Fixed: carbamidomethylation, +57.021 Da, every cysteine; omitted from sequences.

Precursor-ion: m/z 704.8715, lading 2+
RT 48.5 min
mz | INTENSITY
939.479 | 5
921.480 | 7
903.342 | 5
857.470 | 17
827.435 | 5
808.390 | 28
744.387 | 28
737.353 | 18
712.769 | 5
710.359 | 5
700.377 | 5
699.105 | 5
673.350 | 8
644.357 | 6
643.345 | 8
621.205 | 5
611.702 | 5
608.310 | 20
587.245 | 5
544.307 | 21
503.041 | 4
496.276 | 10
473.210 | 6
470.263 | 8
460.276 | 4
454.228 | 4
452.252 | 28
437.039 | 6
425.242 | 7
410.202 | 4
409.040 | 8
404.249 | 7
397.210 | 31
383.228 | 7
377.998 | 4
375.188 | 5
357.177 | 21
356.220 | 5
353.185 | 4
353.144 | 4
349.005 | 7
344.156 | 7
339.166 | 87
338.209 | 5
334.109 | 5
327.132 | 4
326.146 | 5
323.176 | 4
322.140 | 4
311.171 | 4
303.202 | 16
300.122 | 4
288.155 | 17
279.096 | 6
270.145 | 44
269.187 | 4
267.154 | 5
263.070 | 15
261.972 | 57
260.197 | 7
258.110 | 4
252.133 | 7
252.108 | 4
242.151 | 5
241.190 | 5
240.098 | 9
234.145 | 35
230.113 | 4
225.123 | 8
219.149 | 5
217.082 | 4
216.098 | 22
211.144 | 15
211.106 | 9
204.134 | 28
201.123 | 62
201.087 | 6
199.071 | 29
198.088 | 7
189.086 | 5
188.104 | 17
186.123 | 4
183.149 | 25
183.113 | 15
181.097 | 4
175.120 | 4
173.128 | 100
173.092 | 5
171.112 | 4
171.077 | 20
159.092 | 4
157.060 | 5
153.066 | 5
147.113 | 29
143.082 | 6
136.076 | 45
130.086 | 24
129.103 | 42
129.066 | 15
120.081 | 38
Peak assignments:
| m/z | ion |
|---|---|
| 173.13 | a2 |
| 201.12 | b2 |
| 270.15 | b3-18 |
| 129.10 | y1-18 |
| 147.11 | y1 |
| 204.13 | y2 |
| 744.39 | y8-64 |
| 808.39 | y8 |
| 130.09 | y1-17 |
| 544.31 | y6-64 |
| 357.18 | b4-18 |
| 608.31 | y6 |
| 737.35 | y7 |
| 857.47 | y9-64 |
| 288.16 | b3 |
| 303.20 | y3 |
| 183.11 | b2-18 |
| 240.10 | internal AEG-18 |
| 470.26 | b5-18 |
| 673.35 | y7-64 |
| 404.25 | y4 |
| 921.48 | y9 |
| 375.19 | b4 |
| 334.11 | internal EGM[Oxidation] |
| 258.11 | internal AEG |
| 186.12 | y2-18 |
Best candidate: SLSSLLAEGM[Oxidation]TVGK (0.99)
Molecular formula: C59H105N15O22S
Theoretical neutral mass: 1407.7279 Da
Mass error: +0.4 ppm
Cleavages seen: 11 of 13
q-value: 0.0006
Neutral mass: 1407.728 Da
Stretches of unproven order: S1-L2, G9-M10

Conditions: Derived from Arabidopsis thaliana. Anti-FLAG immunoprecipitation from three-day-old seedlings; elution in SDS buffer, Coomassie gel, in-gel DTT reduction, iodoacetamide alkylation, trypsin digestion, acetonitrile peptide extraction; nanoLC-MS/MS on Q Exactive. Sample conditions: material: seedlings, 3 days old; strain: Col-0; genotype: wild type (no FLAG tag); extract: anti-FLAG immunoprecipitate; method: in-gel digest, nanoLC-MS/MS Q Exactive. The enzyme used for digestion was trypsin. The method of fragmentation was HCD.